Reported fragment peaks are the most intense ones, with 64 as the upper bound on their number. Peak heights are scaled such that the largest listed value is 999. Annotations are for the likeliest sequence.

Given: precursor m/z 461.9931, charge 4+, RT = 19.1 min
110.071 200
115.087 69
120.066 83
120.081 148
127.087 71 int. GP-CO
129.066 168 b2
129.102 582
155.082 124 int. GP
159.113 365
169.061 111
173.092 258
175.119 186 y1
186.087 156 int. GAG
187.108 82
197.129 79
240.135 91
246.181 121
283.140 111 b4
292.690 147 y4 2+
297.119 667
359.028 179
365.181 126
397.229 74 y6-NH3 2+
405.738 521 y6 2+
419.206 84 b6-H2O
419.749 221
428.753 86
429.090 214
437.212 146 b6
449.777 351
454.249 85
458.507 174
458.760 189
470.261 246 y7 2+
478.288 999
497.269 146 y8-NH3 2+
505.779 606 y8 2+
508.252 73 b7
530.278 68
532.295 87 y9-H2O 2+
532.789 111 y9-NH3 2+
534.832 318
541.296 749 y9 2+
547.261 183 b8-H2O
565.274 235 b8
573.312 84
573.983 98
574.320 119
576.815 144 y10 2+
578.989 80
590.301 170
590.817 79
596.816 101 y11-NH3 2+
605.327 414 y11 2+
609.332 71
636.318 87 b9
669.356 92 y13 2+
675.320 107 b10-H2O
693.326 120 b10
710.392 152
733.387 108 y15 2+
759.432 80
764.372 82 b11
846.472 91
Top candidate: AGPGPGAGAGAAAEPEPRRR
Match confidence: confident
Alternative assignments: none
Formula: C76H125N29O25; Matched intensity: 44%; Cleavages seen: 14 of 19; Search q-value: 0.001; From protein: Nucleoredoxin (NXN, Q6DKJ4); Organism: Homo sapiens; Order taken from the database: A1-G2, P3-G4, P15-E16, P17-R19

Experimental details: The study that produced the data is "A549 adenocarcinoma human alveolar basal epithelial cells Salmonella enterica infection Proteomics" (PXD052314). Species listed for the study: Escherichia coli and Homo sapiens. Conditions of this sample: strain: A549; material: cells. Take into account that no protease digestion was applied to these peptides. Data were collected with HCD fragmentation on Orbitrap Exploris 480.